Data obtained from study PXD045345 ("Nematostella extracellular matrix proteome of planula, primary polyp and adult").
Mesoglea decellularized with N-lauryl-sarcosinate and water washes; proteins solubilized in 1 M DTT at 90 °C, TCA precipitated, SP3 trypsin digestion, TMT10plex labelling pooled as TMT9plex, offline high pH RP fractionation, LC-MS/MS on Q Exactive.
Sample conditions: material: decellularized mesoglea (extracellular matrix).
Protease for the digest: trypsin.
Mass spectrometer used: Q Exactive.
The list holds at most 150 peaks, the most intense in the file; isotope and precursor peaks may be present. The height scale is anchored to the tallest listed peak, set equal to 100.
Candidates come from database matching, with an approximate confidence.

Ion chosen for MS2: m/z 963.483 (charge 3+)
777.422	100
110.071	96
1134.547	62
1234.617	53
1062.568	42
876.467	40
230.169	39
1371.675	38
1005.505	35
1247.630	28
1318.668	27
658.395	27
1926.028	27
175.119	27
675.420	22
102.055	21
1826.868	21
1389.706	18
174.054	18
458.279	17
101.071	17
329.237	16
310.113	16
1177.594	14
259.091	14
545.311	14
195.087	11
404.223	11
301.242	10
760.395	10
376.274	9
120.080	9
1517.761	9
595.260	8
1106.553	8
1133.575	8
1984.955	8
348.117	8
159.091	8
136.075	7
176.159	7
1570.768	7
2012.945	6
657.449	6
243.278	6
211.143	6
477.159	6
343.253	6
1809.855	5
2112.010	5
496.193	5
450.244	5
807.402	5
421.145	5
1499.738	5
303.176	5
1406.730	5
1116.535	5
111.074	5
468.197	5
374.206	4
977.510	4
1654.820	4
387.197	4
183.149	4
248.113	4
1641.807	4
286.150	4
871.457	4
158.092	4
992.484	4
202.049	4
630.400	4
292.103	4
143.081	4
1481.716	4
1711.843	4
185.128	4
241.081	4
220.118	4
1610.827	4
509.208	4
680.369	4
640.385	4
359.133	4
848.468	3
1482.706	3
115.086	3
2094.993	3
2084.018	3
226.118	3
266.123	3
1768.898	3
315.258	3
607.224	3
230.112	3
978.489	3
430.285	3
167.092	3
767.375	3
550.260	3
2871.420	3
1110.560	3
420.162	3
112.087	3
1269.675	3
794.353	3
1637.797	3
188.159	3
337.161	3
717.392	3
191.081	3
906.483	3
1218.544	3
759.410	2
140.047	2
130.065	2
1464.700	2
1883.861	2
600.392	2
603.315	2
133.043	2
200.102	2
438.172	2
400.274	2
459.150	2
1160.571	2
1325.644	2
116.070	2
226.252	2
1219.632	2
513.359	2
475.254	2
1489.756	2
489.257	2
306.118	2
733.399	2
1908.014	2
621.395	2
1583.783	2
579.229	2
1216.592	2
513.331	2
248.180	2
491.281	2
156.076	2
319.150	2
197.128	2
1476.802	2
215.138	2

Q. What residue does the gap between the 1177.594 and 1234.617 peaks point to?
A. The distance between the peaks is 57.023, which fits the residue mass of glycine (G), 57.021.

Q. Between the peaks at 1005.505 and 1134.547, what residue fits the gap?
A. The spacing comes out at 129.042. That corresponds to glutamate (E), residue mass 129.043.

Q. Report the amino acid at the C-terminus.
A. Arginine [R].

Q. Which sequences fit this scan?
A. [TMT6plex]-VESLW[Dioxidation]EELAAQHGDWVPLYTQR
Chance of being right: 90%

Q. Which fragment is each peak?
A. y1 = 175.119 | y2 = 303.176 | y3 = 404.223 | y5 = 680.369 | y6 = 777.422 | y8 = 1062.568 | y9 = 1177.594 | y10 = 1234.617 | y11 = 1371.675 | y12 = 1499.738 | y13 = 1570.768 | y14 = 1641.807 | b1 = 329.237 | b2 = 458.279 | b3 = 545.311 | b4 = 658.395 | b5 = 876.467 | b6 = 1005.505 | b7 = 1134.547 | b8 = 1247.630 | b9 = 1318.668 | b10 = 1389.706 | b11 = 1517.761 | b12 = 1654.820 | b13 = 1711.843 | b14 = 1826.868 | b15 = 2012.945 | b16 = 2112.010 | y1-NH3 = 158.092 | y2-NH3 = 286.150 | y3-NH3 = 387.197 | y4-NH3 = 550.260 | y6-H2O = 759.410 | y6-NH3 = 760.395 | y9-NH3 = 1160.571 | y12-H2O = 1481.716 | b4-H2O = 640.385 | b7-H2O = 1116.535 | b12-NH3 = 1637.797 | b14-NH3 = 1809.855 | b16-NH3 = 2094.993 | a1 = 301.242 | a2 = 430.285 | a4 = 630.400 | a5 = 848.468 | a6 = 977.510 | a7 = 1106.553 | a8 = 1219.632 | a15 = 1984.955 | a16 = 2084.018 | int(AA-CO) = 115.086 | int(AA) = 143.081 | int(HG-CO) = 167.092 | int(PL-CO) = 183.149 | int(LA) = 185.128 | int(HG) = 195.087 | int(VP) = 197.128 | int(AQ) = 200.102 | int(PL) = 211.143 | int(TQ) = 230.112 | int(EE-H2O) = 241.081 | int(EE) = 259.091 | int(QH) = 266.123 | int(HGD) = 310.113 | int(AQH) = 337.161 | int(W[Dioxidation]E) = 348.117 | int(GDW) = 359.133 | int(PLY) = 374.206 | int(QHGD) = 438.172 | int(W[Dioxidation]EE-H2O) = 459.150 | int(PLYT) = 475.254 | int(W[Dioxidation]EE) = 477.159 | int(HGDW) = 496.193 | int(PLYTQ) = 603.315 | Q immonium = 101.071 | E immonium = 102.055 | H immonium = 110.071 | R-NH3 immonium = 112.087 | Y immonium = 136.075 | W immonium = 159.091 | tag ion = 230.169 | H immonium iso1 = 111.074

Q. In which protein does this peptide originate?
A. Uncharacterized protein (NEMVEDRAFT_v1g210948, A7SEB7), residues 84 to 105.